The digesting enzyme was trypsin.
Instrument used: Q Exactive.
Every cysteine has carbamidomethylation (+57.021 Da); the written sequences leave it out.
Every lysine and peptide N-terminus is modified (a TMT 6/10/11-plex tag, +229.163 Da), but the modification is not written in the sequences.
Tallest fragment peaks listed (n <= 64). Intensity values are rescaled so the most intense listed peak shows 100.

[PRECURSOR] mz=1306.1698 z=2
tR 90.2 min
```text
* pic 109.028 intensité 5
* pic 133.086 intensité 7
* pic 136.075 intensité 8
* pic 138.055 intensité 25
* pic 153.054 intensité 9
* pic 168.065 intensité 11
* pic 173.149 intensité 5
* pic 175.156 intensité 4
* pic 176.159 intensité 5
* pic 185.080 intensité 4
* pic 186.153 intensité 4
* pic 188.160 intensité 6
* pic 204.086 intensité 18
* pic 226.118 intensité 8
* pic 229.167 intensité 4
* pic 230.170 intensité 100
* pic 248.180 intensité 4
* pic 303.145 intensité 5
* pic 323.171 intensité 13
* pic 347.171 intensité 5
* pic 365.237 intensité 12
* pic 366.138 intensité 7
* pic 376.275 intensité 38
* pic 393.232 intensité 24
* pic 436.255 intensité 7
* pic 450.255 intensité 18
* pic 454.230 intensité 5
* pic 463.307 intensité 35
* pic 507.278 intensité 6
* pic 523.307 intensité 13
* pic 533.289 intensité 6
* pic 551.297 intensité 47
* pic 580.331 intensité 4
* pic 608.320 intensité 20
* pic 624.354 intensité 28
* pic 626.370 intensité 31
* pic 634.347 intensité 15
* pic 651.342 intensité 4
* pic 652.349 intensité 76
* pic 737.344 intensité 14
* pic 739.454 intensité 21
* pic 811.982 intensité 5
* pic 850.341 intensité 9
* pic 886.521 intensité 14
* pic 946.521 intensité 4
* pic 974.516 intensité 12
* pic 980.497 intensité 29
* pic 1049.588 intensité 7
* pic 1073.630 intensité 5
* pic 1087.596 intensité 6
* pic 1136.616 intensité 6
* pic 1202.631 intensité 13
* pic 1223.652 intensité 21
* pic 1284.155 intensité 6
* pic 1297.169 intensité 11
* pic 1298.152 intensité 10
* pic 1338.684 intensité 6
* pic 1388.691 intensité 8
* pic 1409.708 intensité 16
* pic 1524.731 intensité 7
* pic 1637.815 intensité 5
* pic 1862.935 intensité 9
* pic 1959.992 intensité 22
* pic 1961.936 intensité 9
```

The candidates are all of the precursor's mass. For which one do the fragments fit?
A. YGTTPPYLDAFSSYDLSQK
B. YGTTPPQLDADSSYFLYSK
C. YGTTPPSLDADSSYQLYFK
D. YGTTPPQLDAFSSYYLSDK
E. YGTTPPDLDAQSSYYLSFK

Chosen: B (YGTTPPQLDADSSYFLYSK).

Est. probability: 99%
Fragment ions:
136.075  imm(Y)
226.118  int(PQ)
230.170  tag ion
323.171  int(PPQ)
365.237  a1
376.275  y1
393.232  b1
436.255  int(PPQL)
450.255  b2
454.230  int(PQLD)
463.307  y2
523.307  a3
533.289  b3-H2O
551.297  b3
624.354  a4
626.370  y3
634.347  b4-H2O
652.349  b4
739.454  y4
886.521  y5
946.521  a7
974.516  b7
980.497  y15^2
1049.588  y6
1087.596  b8
1136.616  y7
1202.631  b9
1223.652  y8
1297.169  p-H2O^2
1338.684  y9
1388.691  b11
1409.708  y10
1524.731  y11
1637.815  y12
1862.935  y14
1959.992  y15